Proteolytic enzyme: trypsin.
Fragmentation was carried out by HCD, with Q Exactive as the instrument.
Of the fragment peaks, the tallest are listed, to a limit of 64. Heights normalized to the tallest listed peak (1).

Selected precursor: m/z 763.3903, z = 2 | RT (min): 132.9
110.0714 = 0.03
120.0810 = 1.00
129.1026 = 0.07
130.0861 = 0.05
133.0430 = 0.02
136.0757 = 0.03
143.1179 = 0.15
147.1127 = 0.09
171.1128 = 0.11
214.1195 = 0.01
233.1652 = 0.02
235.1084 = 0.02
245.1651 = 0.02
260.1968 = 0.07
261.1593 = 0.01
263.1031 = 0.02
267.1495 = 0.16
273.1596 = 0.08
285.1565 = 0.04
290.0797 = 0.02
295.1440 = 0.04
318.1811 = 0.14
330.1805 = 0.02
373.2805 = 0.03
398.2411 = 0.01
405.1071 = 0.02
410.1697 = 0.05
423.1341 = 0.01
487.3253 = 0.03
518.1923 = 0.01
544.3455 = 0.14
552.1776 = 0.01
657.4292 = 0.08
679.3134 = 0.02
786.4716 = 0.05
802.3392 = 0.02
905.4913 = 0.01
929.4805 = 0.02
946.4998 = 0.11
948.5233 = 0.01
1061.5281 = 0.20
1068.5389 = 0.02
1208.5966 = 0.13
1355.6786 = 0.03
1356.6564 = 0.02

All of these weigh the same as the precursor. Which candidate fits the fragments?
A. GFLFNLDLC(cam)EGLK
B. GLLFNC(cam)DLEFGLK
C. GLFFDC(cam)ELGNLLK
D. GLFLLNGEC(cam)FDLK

C, i.e. GLFFDC(cam)ELGNLLK. The b and y ions that match come to 5 for A, 4 for B, 12 for C and 7 for D.

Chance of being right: 99%
Ions assigned:
120.0810	Imm-F
1061.5281	y9
267.1495	internal FF-CO
143.1179	a2
544.3455	y5
318.1811	b3
1208.5966	y10
171.1128	b2
946.4998	y8
147.1127	y1
657.4292	y6
260.1968	y2
129.1026	y1-H2O
410.1697	internal FFD
786.4716	y7
130.0861	y1-NH3
285.1565	internal LGN
295.1440	internal FF
373.2805	y3
487.3253	y4
233.1652	internal LF-CO
133.0430	Imm-C(cam)
405.1071	internal DC(cam)E
929.4805	y8-NH3
263.1031	internal FD
235.1084	internal FD-CO
290.0797	internal C(cam)E
423.1341	internal FDC(cam)
518.1923	internal DC(cam)EL
552.1776	internal FDC(cam)E
261.1593	internal LF
398.2411	internal LGNL